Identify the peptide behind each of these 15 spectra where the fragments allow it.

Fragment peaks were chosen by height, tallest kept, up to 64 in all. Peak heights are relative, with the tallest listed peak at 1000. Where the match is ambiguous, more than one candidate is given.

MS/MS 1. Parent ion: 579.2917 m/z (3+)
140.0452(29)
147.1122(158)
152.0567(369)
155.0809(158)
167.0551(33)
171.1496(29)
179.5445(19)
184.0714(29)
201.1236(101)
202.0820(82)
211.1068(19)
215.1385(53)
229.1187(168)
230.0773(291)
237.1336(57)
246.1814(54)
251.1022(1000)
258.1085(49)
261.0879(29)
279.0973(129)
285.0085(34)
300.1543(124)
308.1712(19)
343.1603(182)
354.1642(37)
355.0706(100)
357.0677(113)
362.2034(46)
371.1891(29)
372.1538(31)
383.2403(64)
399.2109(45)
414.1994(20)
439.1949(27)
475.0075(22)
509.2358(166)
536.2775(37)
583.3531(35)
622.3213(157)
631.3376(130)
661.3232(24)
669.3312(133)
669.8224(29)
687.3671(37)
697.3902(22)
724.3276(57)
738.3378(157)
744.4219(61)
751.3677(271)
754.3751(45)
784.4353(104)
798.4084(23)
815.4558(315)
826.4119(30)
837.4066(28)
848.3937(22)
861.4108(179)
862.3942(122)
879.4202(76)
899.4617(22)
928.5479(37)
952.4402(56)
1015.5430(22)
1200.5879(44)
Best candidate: [Formyl]-TVAVHSDVDSNSLHVK
Confidence in the match: 0.65
Alternative assignments: T[Formyl]VAVHSDVDSNSLHVK [0.20]
From protein: Propionyl-CoA carboxylase alpha chain, mitochondrial (pcca-1, Q19842) | Protein's organism: Caenorhabditis elegans
Annotated peaks, taking the likeliest candidate:
* 229.1187 = b2
* 147.1122 = y1
* 738.3378 = b7
* 669.3312 = y12++
* 300.1543 = b3
* 784.4353 = y7
* 201.1236 = a2
* 383.2403 = y3
* 952.4402 = b9
* 246.1814 = y2
* 754.3751 = y14++
* 1200.5879 = y11
* 536.2775 = b5
* 583.3531 = y5
* 837.4066 = b8
* 439.1949 = internal-VHSD
* 697.3902 = y6
* 899.4617 = y8
* 308.1712 = internal-AVH
* 211.1068 = b2-H2O

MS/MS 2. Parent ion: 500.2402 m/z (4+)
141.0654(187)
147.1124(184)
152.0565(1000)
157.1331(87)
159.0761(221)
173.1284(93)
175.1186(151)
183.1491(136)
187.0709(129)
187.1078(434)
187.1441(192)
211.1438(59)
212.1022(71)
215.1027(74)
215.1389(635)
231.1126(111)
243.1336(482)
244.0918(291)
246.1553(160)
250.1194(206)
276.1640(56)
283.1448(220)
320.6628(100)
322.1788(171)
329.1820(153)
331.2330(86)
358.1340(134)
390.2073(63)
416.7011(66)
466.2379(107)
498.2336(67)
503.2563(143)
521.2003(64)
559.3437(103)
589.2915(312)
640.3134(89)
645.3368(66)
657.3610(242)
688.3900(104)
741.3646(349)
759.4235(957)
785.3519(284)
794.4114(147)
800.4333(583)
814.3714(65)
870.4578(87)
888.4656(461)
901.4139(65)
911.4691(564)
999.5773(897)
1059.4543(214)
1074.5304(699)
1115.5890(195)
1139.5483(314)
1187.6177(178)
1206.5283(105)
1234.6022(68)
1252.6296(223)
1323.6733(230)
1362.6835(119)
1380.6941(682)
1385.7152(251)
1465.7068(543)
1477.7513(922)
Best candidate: no reliable match

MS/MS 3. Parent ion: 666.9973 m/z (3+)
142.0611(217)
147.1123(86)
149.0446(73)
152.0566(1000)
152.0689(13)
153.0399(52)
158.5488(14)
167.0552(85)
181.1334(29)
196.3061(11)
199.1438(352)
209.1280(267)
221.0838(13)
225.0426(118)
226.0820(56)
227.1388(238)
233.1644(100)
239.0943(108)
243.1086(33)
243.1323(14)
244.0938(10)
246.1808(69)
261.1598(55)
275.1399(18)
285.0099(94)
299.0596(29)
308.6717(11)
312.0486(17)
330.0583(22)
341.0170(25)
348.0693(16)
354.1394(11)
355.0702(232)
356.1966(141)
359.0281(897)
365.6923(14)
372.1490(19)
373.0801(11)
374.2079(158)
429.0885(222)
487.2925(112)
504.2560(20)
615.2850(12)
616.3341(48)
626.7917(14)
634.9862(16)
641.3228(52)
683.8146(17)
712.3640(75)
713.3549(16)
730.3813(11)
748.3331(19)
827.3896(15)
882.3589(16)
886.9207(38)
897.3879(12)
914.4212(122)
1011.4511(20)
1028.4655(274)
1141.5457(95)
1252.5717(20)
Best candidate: [Delta:H(2)C(2)]-VTFLENQLNSDAHEEVK
Confidence in the match: 0.90
Calculated mass: 1997.9694 Da | Bond coverage: 13 of 16 | From protein: AMPK1_CBM domain-containing protein (CELE_F46H5.7, H2L049) | Protein's organism: Caenorhabditis elegans
Annotated peaks:
* 199.1438 = a2
* 1028.4655 = y9
* 209.1280 = b2-H2O
* 227.1388 = b2
* 374.2079 = b3
* 356.1966 = b3-H2O
* 914.4212 = y8
* 487.2925 = b4
* 1141.5457 = y10
* 147.1123 = y1
* 712.3640 = y6
* 246.1808 = y2
* 641.3228 = y5
* 616.3341 = b5
* 886.9207 = y15++
* 1252.5717 = y11-NH3
* 748.3331 = y13-NH3++
* 372.1490 = internal-ENQ
* 683.8146 = y12-NH3++
* 713.3549 = b6-NH3
* 827.3896 = y7
* 626.7917 = y11-NH3++
* 897.3879 = y8-NH3
* 354.1394 = internal-ENQ-H2O
* 730.3813 = b6

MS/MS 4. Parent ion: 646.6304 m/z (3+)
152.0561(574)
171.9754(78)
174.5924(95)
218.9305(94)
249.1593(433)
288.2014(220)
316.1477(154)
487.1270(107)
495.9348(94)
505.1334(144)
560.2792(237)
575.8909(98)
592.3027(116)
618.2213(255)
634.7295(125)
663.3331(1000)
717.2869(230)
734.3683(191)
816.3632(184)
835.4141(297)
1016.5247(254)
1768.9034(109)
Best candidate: C[Trioxidation]HDTLVVDTATAAATSGEK
Confidence in the match: 0.35
Alternative assignments: anything else [0.65]
Annotated peaks:
* 663.3331 = y7
* 835.4141 = y9
* 618.2213 = b5
* 717.2869 = b6
* 734.3683 = y8
* 816.3632 = b7
* 316.1477 = y3-NH3
* 505.1334 = b4
* 592.3027 = y6
* 1768.9034 = y18-H2O
* 487.1270 = b4-H2O

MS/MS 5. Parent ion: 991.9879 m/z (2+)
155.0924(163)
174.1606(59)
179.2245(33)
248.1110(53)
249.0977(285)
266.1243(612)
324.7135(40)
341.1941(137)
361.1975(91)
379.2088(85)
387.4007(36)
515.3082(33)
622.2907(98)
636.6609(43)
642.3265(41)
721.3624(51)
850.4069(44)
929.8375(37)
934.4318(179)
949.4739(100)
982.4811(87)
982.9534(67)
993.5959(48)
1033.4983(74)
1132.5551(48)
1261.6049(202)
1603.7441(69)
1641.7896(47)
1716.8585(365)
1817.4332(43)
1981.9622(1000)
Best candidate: HQINEVEVVYESVDGHK picked at isotope +1
Confidence in the match: 0.99
Calculated mass: 1980.9541 Da | Bond coverage: 9 of 16 | From protein: Acetyl-CoA carboxylase (pod-2, H2L0M0) | Protein's organism: Caenorhabditis elegans
Annotated peaks:
* 1981.9622 = parent
* 266.1243 = b2
* 1716.8585 = y15
* 249.0977 = b2-NH3
* 1261.6049 = y11
* 934.4318 = y8
* 341.1941 = y3
* 949.4739 = b8
* 622.2907 = b5
* 361.1975 = b3-H2O
* 982.4811 = parent-H2O++
* 379.2088 = b3
* 1033.4983 = y9
* 1603.7441 = y14
* 982.9534 = parent-NH3++
* 248.1110 = b2-H2O
* 721.3624 = b6
* 1132.5551 = y10
* 1641.7896 = b14
* 850.4069 = b7
* 642.3265 = y6

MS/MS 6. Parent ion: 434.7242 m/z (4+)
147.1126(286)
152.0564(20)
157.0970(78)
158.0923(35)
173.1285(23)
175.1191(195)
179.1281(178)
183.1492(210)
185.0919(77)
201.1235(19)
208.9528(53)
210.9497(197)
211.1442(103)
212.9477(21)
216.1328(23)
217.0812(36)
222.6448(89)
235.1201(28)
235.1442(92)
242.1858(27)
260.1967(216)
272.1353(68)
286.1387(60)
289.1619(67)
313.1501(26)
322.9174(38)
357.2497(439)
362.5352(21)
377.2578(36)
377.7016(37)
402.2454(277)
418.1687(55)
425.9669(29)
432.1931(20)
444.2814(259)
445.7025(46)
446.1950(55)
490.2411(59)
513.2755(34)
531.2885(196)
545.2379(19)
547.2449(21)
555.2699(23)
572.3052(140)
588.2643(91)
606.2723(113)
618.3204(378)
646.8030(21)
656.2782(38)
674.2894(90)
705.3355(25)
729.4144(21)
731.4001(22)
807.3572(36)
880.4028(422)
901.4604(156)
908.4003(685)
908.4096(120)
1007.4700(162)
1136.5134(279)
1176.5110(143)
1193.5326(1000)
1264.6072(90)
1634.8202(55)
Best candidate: [Carbamidomethyl]-TNHYTPHVEGVSPLK
Confidence in the match: 0.55
Alternative assignments: TNH[Carbamidomethyl]YTPHVEGVSPLK [0.20]; anything else [0.25]
Annotated peaks, taking the likeliest candidate:
* 1193.5326 = b10
* 908.4003 = b7
* 357.2497 = y3
* 880.4028 = a7
* 147.1126 = y1
* 1136.5134 = b9
* 444.2814 = y4
* 260.1967 = y2
* 183.1492 = internal-PL-CO
* 179.1281 = y3++
* 1007.4700 = b8
* 1176.5110 = b10-NH3
* 211.1442 = internal-PL
* 588.2643 = b10-H2O++
* 674.2894 = b5
* 222.6448 = y4++
* 157.0970 = internal-GV
* 185.0919 = internal-SP
* 286.1387 = internal-VEG
* 446.1950 = b7-NH3++
* 445.7025 = b7-H2O++
* 656.2782 = b5-H2O
* 235.1201 = internal-PH
* 242.1858 = y2-H2O
* 646.8030 = b11++
* 729.4144 = y7

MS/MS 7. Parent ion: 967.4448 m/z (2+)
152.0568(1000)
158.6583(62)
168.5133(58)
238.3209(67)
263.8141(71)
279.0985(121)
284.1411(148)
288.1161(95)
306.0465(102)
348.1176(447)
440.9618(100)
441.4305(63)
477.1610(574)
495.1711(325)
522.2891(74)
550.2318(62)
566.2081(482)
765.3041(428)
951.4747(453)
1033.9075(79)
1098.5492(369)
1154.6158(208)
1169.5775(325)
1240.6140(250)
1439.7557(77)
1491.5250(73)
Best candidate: [Formyl]-SYSEAQAAFGDGSLFVEK
Confidence in the match: 0.35
Alternative assignments: anything else [0.65]
Annotated peaks:
* 477.1610 = b4-H2O
* 566.2081 = b5
* 951.4747 = y9
* 348.1176 = b3-H2O
* 765.3041 = b7
* 1098.5492 = y10
* 495.1711 = b4
* 1169.5775 = y11
* 1240.6140 = y12
* 279.0985 = b2
* 288.1161 = internal-SEA
* 522.2891 = y4

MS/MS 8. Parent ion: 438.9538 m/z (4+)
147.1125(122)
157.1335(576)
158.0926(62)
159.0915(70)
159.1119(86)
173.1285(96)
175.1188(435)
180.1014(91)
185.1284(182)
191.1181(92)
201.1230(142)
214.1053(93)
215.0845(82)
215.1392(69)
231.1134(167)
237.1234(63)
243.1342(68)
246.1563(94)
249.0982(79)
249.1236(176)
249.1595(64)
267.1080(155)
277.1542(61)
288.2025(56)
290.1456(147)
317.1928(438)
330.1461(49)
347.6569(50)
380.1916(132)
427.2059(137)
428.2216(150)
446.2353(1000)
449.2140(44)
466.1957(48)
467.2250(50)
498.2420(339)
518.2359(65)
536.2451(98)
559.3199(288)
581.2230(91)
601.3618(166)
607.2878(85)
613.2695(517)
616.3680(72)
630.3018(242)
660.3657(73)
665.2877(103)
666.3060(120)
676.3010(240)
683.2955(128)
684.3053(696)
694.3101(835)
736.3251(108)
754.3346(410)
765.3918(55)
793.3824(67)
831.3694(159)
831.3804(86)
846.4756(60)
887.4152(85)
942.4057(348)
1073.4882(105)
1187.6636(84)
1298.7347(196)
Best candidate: TYRN[Deamidated]ASVEFADAHDR
Confidence in the match: 0.90
Calculated mass: 1751.7863 Da | Bond coverage: 11 of 14 | From protein: Acetyl-CoA carboxylase (pod-2, H2L0M0) | Protein's organism: Caenorhabditis elegans
Annotated peaks:
* 694.3101 = b6
* 684.3053 = y6
* 613.2695 = y5
* 175.1188 = y1
* 942.4057 = y8-H2O
* 498.2420 = y4
* 676.3010 = b6-H2O
* 831.3694 = y7
* 290.1456 = y2
* 427.2059 = y3
* 736.3251 = y13-NH3++
* 536.2451 = b4
* 214.1053 = y3++
* 607.2878 = b5
* 793.3824 = b7
* 518.2359 = b4-H2O
* 237.1234 = a2
* 158.0926 = y1-NH3
* 765.3918 = a7
* 347.6569 = b6++

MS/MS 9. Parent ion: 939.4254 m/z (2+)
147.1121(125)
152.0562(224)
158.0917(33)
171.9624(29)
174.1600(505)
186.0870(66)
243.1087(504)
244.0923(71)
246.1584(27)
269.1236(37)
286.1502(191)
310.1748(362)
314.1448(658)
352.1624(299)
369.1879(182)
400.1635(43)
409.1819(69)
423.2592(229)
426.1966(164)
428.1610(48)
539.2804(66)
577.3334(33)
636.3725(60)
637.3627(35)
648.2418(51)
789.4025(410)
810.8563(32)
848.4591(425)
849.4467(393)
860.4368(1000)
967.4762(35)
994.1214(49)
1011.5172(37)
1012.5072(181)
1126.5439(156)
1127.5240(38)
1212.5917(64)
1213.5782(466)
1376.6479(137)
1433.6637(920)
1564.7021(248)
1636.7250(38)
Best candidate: GANAMGYSN[Deamidated]YPDNVIYK
Confidence in the match: 0.65
Alternative assignments: GANAMGYSNYPDN[Deamidated]VIYK [0.25]
From protein: Pyruvate carboxylase 1 (pyc-1, O17732) | Protein's organism: Caenorhabditis elegans
Annotated peaks, taking the likeliest candidate:
* 1433.6637 = y12
* 314.1448 = b4
* 243.1087 = b3
* 1213.5782 = y10
* 848.4591 = y7
* 310.1748 = y2
* 1564.7021 = y13
* 423.2592 = y3
* 286.1502 = a4
* 426.1966 = internal-PDNV
* 1126.5439 = y9
* 1376.6479 = y11
* 147.1121 = y1
* 186.0870 = internal-AN
* 539.2804 = internal-PDNVI
* 636.3725 = y5
* 648.2418 = b7-NH3
* 428.1610 = b5-NH3
* 1011.5172 = y8
* 158.0917 = internal-AN-CO

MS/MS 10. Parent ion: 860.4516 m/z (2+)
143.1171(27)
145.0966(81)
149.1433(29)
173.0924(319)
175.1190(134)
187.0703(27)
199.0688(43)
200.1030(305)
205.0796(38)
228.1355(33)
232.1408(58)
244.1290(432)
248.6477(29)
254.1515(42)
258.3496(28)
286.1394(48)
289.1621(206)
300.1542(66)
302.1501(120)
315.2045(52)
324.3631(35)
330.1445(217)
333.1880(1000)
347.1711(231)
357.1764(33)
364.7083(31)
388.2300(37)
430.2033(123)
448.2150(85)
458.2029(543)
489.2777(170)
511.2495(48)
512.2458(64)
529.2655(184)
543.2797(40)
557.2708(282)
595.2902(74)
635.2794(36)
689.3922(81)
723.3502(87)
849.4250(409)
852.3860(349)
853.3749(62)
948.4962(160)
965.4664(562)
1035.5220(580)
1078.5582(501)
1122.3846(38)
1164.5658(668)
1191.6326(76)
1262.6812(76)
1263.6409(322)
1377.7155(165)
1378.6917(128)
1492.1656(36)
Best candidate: TAAVDALLIEQFN[Deamidated]TGR
Confidence in the match: 0.99
Calculated mass: 1718.8839 Da | Bond coverage: 14 of 15 | From protein: Small ribosomal subunit protein eS8 (rps-8, P48156) | Protein's organism: Caenorhabditis elegans
Annotated peaks:
* 333.1880 = y3
* 965.4664 = y8
* 1078.5582 = y9
* 244.1290 = b3
* 852.3860 = y7
* 173.0924 = b2
* 529.2655 = b6
* 1377.7155 = y12
* 175.1190 = y1
* 430.2033 = y4-H2O
* 723.3502 = y6
* 448.2150 = y4
* 145.0966 = a2
* 1191.6326 = y10
* 1262.6812 = y11
* 595.2902 = y5
* 300.1542 = internal-DAL
* 232.1408 = y2
* 286.1394 = internal-AVD
* 511.2495 = b6-H2O
* 357.1764 = internal-AAVD
* 187.0703 = internal-DA

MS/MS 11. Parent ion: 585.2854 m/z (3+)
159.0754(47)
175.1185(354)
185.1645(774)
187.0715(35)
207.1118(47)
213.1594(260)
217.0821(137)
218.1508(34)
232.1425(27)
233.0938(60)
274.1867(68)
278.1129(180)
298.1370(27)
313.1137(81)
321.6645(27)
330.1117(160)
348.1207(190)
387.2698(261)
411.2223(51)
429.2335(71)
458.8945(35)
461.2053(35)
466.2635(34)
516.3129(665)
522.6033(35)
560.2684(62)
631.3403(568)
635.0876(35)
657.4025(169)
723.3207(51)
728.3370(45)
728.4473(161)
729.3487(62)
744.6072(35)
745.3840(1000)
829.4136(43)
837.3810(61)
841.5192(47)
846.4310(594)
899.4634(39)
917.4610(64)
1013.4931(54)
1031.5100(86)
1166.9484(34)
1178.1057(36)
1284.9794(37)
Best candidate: IVDTMYNATNN[Deamidated]ELVR
Confidence in the match: 0.99
Calculated mass: 1752.8353 Da | Bond coverage: 12 of 14 | From protein: Small ribosomal subunit protein eS8 (rps-8, P48156) | Protein's organism: Caenorhabditis elegans
Annotated peaks:
* 745.3840 = y6
* 185.1645 = a2
* 516.3129 = y4
* 846.4310 = y7
* 631.3403 = y5
* 175.1185 = y1
* 387.2698 = y3
* 213.1594 = b2
* 348.1207 = internal-DTM
* 278.1129 = internal-YN
* 330.1117 = internal-DTM-H2O
* 217.0821 = internal-DT
* 1031.5100 = y9
* 429.2335 = b4
* 274.1867 = y2
* 917.4610 = y8
* 560.2684 = b5
* 837.3810 = b7
* 233.0938 = internal-TM
* 1013.4931 = y9-H2O
* 411.2223 = b4-H2O
* 899.4634 = y8-H2O

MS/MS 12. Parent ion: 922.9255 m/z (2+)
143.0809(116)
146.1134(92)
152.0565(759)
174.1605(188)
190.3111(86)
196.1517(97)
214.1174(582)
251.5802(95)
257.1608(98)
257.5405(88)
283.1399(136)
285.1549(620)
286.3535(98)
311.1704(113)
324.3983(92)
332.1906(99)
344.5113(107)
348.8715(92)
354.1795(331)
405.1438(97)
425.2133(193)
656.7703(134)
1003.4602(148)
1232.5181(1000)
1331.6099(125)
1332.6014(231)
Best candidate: AAAAASAVN[Deamidated]DYYGTWGQK
Confidence in the match: 0.45
Alternative assignments: AAAAASAVNDYYGTWGQ[Deamidated]K [0.10]; anything else [0.45]
Annotated peaks, taking the likeliest candidate:
* 1232.5181 = y10
* 285.1549 = b4
* 214.1174 = b3
* 425.2133 = b6-H2O
* 143.0809 = b2
* 332.1906 = y3
* 257.1608 = y2-H2O

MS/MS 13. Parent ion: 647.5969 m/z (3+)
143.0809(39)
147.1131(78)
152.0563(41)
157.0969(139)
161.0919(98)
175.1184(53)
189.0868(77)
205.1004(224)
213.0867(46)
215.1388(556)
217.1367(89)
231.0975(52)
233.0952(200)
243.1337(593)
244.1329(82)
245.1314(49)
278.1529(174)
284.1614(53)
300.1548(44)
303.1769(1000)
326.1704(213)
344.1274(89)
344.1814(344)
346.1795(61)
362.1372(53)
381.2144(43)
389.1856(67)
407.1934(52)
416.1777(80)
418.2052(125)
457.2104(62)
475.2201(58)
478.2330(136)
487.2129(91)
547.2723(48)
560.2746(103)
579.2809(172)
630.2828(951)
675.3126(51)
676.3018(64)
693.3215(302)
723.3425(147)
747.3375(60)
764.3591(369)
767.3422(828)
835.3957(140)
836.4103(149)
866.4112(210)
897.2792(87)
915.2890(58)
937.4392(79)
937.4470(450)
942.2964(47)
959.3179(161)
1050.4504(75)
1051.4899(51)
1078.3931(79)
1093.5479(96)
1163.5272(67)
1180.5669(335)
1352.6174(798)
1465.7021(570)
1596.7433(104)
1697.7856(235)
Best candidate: TSIDNSSDDFAANTAEMK + an aluminium ion in place of three protons (+23.958 Da) (site open)
Confidence in the match: 0.90
From protein: Probable methylcrotonoyl-CoA carboxylase beta chain, mitochondrial (mccc-2, P34385) | Protein's organism: Caenorhabditis elegans
Annotated peaks:
* 764.3591 = y7
* 693.3215 = y6
* 278.1529 = y2
* 579.2809 = y5
* 959.3179 = b9
* 835.3957 = y8
* 478.2330 = y4
* 418.2052 = y8++
* 161.0919 = a2
* 147.1131 = y1
* 189.0868 = b2
* 389.1856 = y3-H2O
* 676.3018 = y6-NH3
* 747.3375 = y7-NH3
* 284.1614 = b3-H2O
* 407.1934 = y3
* 675.3126 = y6-H2O
* 942.2964 = b9-NH3

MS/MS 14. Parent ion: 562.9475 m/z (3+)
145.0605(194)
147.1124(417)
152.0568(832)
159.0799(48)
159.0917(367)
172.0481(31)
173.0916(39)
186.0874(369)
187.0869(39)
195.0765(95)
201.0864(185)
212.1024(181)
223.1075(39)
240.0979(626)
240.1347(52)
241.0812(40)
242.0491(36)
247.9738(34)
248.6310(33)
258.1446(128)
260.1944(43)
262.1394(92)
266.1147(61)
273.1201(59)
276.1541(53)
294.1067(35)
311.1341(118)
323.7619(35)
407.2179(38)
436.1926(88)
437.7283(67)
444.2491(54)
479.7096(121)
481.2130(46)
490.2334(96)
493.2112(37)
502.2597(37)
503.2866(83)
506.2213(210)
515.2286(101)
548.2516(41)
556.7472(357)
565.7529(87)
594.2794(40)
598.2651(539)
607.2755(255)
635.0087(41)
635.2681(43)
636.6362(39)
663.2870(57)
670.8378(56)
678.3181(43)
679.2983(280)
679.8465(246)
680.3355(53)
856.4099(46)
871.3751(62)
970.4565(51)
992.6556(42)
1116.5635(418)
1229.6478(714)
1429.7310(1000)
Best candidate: EQAEINDRLN[Deamidated]NLEK
Confidence in the match: 0.80
Alternative assignments: EQAEINDRLNN[Deamidated]LEK [0.10]; EQAEIN[Deamidated]DRLNNLEK [0.10]
From protein: Nuclear anchorage protein 1 (anc-1, Q9N4M4) | Protein's organism: Caenorhabditis elegans
Annotated peaks, taking the likeliest candidate:
* 1429.7310 = y12
* 1229.6478 = y10
* 240.0979 = b2-H2O
* 1116.5635 = y9
* 147.1124 = y1
* 679.8465 = y11++
* 201.0864 = internal-AE
* 258.1446 = y2-H2O
* 311.1341 = b3-H2O
* 503.2866 = y4
* 670.8378 = y11-H2O++
* 444.2491 = y7++
* 276.1541 = y2
* 241.0812 = b2-NH3
* 173.0916 = internal-AE-CO

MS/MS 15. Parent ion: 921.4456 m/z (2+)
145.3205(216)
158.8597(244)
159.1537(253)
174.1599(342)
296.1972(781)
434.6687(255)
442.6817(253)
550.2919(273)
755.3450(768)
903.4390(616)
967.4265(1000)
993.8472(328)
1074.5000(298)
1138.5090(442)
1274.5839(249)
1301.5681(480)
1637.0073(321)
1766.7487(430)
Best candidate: ISLVQYGNPN[Deamidated]GFSAM[Oxidation]AR
Confidence in the match: 0.90
Calculated mass: 1840.8778 Da | Bond coverage: 4 of 16 | From protein: Saccharopine dehydrogenase (aass-1, U4PFH6) | Protein's organism: Caenorhabditis elegans
Annotated peaks:
* 967.4265 = y9
* 296.1972 = b3-H2O
* 755.3450 = y7
* 1301.5681 = y12
* 1138.5090 = y11
* 1074.5000 = y11-CH4SO
* 1274.5839 = b12-NH3

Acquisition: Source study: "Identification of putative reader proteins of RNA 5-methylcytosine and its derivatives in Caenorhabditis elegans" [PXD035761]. The sample was obtained from Caenorhabditis elegans. Peptides were generated by digestion with trypsin. For these measurements the instrument was Q Exactive. Fragment m/z values are singly charged equivalents where a charge could be assigned, and as recorded otherwise.